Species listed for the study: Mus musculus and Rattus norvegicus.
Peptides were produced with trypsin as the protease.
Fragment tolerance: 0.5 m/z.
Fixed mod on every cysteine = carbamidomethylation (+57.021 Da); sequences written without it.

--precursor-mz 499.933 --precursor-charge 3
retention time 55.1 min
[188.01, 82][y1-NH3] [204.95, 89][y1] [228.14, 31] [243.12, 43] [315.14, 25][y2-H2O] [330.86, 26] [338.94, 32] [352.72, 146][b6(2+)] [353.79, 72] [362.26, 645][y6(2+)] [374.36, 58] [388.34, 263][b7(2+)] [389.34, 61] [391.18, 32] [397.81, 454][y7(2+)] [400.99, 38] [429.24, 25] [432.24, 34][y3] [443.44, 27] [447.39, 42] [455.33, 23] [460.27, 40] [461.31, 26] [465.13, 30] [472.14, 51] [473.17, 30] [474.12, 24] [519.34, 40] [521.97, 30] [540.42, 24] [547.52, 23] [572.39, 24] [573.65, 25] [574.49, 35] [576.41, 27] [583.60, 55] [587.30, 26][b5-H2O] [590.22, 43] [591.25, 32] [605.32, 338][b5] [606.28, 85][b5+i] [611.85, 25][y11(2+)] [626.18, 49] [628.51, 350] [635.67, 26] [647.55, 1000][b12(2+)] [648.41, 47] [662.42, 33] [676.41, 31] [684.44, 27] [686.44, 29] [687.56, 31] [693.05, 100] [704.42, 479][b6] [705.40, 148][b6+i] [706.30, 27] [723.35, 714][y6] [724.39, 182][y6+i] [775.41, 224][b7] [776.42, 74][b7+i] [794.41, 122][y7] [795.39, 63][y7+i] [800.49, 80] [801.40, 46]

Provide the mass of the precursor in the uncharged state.
Applying (m/z − 1.00728) × 3 yields 1496.777 Da.

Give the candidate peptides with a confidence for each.
- KFSELVAPGHVQW (confidence 0.99)